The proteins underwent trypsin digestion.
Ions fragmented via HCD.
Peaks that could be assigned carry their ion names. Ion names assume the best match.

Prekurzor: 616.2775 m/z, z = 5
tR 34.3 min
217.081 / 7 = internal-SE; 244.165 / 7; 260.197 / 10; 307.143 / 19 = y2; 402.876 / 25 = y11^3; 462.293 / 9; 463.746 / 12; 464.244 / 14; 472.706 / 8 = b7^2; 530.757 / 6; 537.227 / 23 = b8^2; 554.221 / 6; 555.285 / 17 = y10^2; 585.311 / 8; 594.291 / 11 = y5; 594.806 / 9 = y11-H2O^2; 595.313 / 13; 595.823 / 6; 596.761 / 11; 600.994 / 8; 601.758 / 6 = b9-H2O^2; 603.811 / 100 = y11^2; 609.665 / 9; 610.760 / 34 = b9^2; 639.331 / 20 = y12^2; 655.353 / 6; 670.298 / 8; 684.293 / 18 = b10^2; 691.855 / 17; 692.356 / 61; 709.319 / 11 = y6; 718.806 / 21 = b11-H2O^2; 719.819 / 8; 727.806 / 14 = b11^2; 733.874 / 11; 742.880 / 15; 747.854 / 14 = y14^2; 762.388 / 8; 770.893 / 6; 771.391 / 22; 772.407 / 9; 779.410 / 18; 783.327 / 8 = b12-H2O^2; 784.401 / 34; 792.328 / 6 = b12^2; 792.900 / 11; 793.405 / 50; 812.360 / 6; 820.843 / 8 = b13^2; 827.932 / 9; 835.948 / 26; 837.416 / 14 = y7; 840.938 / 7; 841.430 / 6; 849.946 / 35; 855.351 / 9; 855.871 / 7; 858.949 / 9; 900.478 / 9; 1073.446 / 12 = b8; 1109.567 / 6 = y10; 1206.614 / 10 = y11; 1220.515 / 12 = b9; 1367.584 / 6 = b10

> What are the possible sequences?
1. IN[Deamidated]HC[Carbamidomethyl]RFDEFFSEGC[Carbamidomethyl]APGSKKDSSLC[Carbamidomethyl]K, probability 99%

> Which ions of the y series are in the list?
y2, y5, y6, y7, y10, y11, y12 and y14.

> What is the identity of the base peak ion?
You are looking at y11^2 at m/z 603.811, which corresponds to the last 11 residues (PGSKKDSSLCK), charge 2+.